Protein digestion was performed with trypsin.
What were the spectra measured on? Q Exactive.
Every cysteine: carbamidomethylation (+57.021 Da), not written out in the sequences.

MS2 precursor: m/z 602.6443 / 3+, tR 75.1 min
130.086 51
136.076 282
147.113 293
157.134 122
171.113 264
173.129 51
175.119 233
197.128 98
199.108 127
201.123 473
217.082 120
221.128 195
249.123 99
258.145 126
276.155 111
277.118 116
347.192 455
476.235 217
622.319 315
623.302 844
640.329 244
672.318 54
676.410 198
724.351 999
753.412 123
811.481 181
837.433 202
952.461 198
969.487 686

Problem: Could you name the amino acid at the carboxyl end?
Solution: Lysine (K)

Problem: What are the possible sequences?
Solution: VPTPTGSLTDLTFQ(+0.98)AEK
Est. probability: 98%
Close rivals: none

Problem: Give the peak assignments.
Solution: 147.113 is y(1) | 276.155 is y(2) | 347.192 is y(3) | 476.235 is y(4) | 623.302 is y(5) | 724.351 is y(6) | 837.433 is y(7) | 952.461 is y(8) | 197.128 is b(2) | 640.329 is b(7) | 753.412 is b(8) | 969.487 is b(10) | 130.086 is y(1)-NH3 | 258.145 is y(2)-H2O | 622.319 is b(7)-H2O | 171.113 is internal-PT-CO | 173.129 is internal-SL-CO | 199.108 is internal-PT | 201.123 is internal-SL | 217.082 is internal-TD | 221.128 is internal-TF-CO | 249.123 is internal-TF | 277.118 is internal-FQ(+0.98)

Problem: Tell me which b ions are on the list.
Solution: b2, b7, b8 and b10.